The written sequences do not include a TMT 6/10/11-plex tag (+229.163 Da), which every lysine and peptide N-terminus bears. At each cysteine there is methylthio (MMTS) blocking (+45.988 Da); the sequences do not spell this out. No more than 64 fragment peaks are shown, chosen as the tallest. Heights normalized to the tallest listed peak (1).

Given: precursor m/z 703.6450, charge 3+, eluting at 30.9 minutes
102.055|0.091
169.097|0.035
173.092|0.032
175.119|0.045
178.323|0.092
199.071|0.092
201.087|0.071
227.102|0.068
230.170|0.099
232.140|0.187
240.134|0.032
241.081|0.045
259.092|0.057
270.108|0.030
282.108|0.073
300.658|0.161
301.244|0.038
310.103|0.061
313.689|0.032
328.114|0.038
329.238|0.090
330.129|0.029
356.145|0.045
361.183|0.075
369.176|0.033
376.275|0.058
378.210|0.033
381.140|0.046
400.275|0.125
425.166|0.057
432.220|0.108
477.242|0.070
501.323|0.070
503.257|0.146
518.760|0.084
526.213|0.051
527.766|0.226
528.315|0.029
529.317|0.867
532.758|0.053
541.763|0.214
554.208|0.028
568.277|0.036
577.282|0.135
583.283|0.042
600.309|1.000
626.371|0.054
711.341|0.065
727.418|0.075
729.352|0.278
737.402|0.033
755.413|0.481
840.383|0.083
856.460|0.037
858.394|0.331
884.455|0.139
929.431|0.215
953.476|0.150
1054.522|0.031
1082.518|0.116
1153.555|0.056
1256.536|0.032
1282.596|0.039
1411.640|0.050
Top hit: VAEPEES[Phospho]EAEEPAAEGR [99%]
Modifications: phosphorylation on S7 | Molecular formula: C81[13C]4H135N21[15N]O38P | Backbone bonds with an ion: 15 of 16 | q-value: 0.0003 | Protein match: Matrix-remodeling-associated protein 7 (Mxra7, Q9CZH7) | Location: 73-89 | Neutral mass: 2107.913 Da | Residues whose order the peaks leave open: S7-E8
Assigned peaks: [(175.119, "y1 +R"), (232.140, "y2 +G"), (361.183, "y3 +E"), (432.220, "y4 +A"), (503.257, "y5 +A"), (600.309, "y6 +P"), (300.658, "y6 2+"), (729.352, "y7 +E"), (858.394, "y8 +E"), (929.431, "y9 +A"), (329.238, "b1 +V"), (400.275, "b2 +A"), (529.317, "b3 +E"), (626.371, "b4 +P"), (755.413, "b5 +E"), (884.455, "b6 +E"), (583.283, "y6-NH3"), (711.341, "y7-H2O"), (840.383, "y8-H2O"), (1256.536, "y12-H3PO4"), (737.402, "b5-H2O"), (953.476, "b7-H3PO4"), (1082.518, "b8-H3PO4"), (1153.555, "b9-H3PO4"), (1282.596, "b10-H3PO4"), (1411.640, "b11-H3PO4"), (301.244, "a1"), (501.323, "a3"), (727.418, "a5"), (856.460, "a6"), (169.097, "internal-PA"), (173.092, "internal-AE-CO"), (201.087, "internal-AE"), (227.102, "internal-EP"), (240.134, "internal-PAA"), (241.081, "internal-EE-H2O"), (259.092, "internal-EE"), (330.129, "internal-EAE"), (356.145, "internal-EPE"), (369.176, "internal-EPAA"), (102.055, "E immonium"), (230.170, "tag ion")]

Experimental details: The material is from Mus musculus. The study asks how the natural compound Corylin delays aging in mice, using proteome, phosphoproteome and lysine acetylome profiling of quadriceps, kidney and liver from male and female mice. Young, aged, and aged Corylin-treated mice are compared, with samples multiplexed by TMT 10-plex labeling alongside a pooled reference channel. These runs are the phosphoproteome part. The sample: strain: C57BL/6J; material: quadriceps muscle; extract: TiO2 phosphopeptide enrichment (acetyl-lysine flow-through); sex: female; mixed groups: young, aged, aged + Corylin, pooled reference. The protease used was trypsin. The instrument was Orbitrap Fusion Lumos.